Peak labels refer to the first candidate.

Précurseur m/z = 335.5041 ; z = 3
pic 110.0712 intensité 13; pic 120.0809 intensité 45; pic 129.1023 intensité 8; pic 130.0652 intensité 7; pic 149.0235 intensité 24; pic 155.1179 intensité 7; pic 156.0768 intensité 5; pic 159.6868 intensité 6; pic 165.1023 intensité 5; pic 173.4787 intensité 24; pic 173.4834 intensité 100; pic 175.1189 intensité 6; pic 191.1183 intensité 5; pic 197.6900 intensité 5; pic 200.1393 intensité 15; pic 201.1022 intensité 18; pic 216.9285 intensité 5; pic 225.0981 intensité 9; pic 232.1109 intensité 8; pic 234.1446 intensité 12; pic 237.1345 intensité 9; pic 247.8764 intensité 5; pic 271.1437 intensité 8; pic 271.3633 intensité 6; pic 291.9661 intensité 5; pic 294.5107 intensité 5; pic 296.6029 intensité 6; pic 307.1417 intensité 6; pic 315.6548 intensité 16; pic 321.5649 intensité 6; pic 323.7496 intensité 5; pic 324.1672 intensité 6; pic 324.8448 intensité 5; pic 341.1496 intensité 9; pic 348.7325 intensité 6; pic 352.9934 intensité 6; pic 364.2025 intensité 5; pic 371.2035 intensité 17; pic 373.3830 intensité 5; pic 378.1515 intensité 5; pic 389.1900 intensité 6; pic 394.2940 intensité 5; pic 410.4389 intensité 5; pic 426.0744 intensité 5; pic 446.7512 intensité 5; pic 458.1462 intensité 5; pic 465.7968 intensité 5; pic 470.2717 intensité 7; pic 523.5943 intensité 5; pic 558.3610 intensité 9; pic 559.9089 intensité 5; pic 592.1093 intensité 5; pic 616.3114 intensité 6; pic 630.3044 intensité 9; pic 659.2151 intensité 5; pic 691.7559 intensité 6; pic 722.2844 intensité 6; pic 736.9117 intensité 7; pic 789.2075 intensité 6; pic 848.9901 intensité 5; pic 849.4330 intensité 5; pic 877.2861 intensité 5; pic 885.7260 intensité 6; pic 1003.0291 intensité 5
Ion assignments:
immonium H 110.0712
immonium F 120.0809
y1-18 129.1023
a2 200.1393
y2 234.1446
y5-17^2 307.1417
y5^2 315.6548
internal VHS 324.1672
y3 371.2035
y6^2 389.1900
y4 470.2717
y5 630.3044
Top hit: NLFC[+57.0215]VHSK, 0.99
Mods: carbamidomethylation on C4
Molecular formula: C44H69N13O12S
Error: -0.5 ppm
Cleavages seen: 5 of 7
From protein: Glycerol-3-phosphate acyltransferase, chloroplastic (CHLRE_02g143000v5, A0A2K3E3Z9)
Protein's organism: Chlamydomonas reinhardtii
Stretches of unproven order: N1-L2, S7-K8

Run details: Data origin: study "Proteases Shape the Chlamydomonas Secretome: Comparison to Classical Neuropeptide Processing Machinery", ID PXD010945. The sample derives from Chlamydomonas reinhardtii. Sample details: material: soluble secretome of mating gametes; extract: SDS-PAGE gel slice, tryptic digest. The proteins had been digested by trypsin. MS/MS on Orbitrap Fusion, fragmentation by HCD.